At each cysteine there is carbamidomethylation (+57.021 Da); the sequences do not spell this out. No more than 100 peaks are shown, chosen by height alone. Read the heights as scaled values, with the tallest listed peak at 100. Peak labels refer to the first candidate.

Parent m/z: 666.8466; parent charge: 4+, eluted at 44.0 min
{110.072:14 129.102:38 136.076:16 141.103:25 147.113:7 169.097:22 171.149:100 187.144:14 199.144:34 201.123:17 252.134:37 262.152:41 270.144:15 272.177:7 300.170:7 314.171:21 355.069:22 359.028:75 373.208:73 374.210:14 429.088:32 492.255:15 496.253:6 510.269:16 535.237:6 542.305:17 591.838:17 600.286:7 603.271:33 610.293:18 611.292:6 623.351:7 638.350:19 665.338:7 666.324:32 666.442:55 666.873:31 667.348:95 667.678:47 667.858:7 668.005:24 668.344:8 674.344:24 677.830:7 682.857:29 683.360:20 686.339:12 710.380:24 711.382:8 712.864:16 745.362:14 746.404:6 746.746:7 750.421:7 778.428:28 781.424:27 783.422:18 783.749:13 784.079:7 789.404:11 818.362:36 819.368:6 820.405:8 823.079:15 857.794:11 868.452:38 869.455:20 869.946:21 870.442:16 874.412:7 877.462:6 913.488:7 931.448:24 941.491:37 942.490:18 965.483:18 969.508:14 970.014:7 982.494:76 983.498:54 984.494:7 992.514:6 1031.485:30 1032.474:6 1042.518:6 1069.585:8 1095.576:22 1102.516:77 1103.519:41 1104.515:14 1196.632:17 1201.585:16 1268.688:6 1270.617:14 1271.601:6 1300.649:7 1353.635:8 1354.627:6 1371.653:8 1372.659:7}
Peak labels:
| m/z | ion |
|---|---|
| 147.11 | y_1 |
| 373.21 | y_3 |
| 510.27 | y_4 |
| 623.35 | y_5 |
| 710.38 | y_6 |
| 781.42 | y_7 |
| 868.45 | y_8 |
| 982.49 | y_9 |
| 1095.58 | y_10 |
| 1196.63 | y_11 |
| 682.86 | y_13 2+ |
| 129.10 | y_1-H2O |
| 492.26 | y_4-H2O |
| 965.48 | y_9-NH3 |
| 674.34 | y_13-NH3 2+ |
| 969.51 | b_19-NH3 2+ |
| 252.13 | int(PAT-H2O) |
| 270.14 | int(PAT) |
| 110.07 | H immonium |
| 374.21 | y_3 iso1 |
| 683.36 | y_13 2+ iso1 |
| 711.38 | y_6 iso1 |
| 869.46 | y_8 iso1 |
| 970.01 | b_19-NH3 2+ iso1 |
| 983.50 | y_9 iso1 |
| 984.49 | y_9 iso2 |
Leading candidate: [+42.0106]-AVSLDPIKSFEAPATINSASLHPEK (prob. 90%)
PTMs: acetylation on the N-terminus
Chemical formula: C119H190N30O39
Calculated mass: 2663.3806 Da
Share of listed intensity explained: 30%
Species: Homo sapiens
Order taken from the database: A1-A12, P13-A14, P23-E24

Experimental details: The sample originates from Homo sapiens. Peptide fragmentation: HCD.